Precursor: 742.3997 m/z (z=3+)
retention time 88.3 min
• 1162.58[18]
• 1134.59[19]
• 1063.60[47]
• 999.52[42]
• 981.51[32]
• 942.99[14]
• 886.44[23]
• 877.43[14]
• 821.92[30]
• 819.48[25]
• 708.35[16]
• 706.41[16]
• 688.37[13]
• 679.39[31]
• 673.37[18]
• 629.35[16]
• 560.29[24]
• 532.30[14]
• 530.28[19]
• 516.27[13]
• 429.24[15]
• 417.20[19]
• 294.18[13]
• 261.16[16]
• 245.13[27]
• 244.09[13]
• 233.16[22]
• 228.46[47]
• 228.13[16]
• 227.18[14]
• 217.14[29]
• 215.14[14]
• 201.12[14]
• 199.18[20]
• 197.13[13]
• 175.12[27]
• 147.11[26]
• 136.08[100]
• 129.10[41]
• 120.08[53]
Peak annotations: y(1) +K 147.11; y(6) 706.41; y(7) +L 819.48; y(9) +PF 1063.60; y(9)²⁺ 532.30; b(9) 999.52; b(10) +Y 1162.58; y(1)-H2O 129.10; b(9)-H2O 981.51; a(10) 1134.59; int PFLAMI 673.37; imm(F) 120.08; imm(Y) 136.08
What it could be:
1. VSQALRENTYPFLAMIMLK | 0.90
Mods: none; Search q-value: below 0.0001; Protein match: FAS-associated factor 2 (FAF2, Q96CS3); Precursor neutral mass: 2224.177 Da; Order taken from the database: V1-T9, P11-F12, A14-L18

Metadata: The sample material stems from Homo sapiens. Pull-down of endogenously NeonGreen-tagged DNA polymerase theta (Polθ) from nuclear extracts of HEK-293T knock-in cells to identify its binding partners, compared with the same beads incubated in extracts of untagged parental HEK cells. The study addresses how Polθ repairs DNA double-strand breaks in mitosis and interacts with homologous recombination proteins; three independent experiments were analysed. Experimental condition: strain: HEK-293T; material: nuclear extract; extract: mNeonGreen-Trap immunoprecipitation. The digesting enzyme was trypsin. How were the spectra acquired? On Orbitrap Exploris 480, using HCD.